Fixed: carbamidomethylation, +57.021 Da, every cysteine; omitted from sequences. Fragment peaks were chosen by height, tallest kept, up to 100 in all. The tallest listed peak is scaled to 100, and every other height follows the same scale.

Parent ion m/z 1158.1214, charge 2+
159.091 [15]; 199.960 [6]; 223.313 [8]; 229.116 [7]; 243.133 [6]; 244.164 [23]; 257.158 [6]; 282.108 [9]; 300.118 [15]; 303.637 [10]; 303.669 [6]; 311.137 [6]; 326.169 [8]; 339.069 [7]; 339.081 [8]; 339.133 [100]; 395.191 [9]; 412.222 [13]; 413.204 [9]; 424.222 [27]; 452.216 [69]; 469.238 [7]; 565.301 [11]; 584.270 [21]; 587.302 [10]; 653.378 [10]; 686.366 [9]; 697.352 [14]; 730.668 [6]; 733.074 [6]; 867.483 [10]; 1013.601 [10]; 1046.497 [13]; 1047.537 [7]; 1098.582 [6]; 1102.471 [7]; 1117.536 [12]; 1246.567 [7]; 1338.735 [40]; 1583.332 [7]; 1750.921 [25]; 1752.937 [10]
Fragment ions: 339.133 [b2+], 452.216 [b3+], 1338.735 [y12+], 424.222 [a3+], 1750.921 [y16+], 244.164 [y2+], 300.118 [internal PDS], 565.301 [b4+], 587.302 [y5+], 1013.601 [y9+], 413.204 [internal LPDS], 686.366 [y6+], 282.108 [internal PDS-H2O], 326.169 [internal LPD], 229.116 [internal LD], 311.137 [a2+]
Ranking:
1. [+27.9949]-YFILPDSLPLDTLLVDVEPK - 40%
2. anything else - 60%

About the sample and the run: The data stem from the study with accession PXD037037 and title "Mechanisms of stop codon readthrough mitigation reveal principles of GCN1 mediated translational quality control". The study's record names Caenorhabditis elegans and Homo sapiens. The protease used was trypsin. Spectra were acquired by HCD fragmentation; the instrument was Q Exactive HF.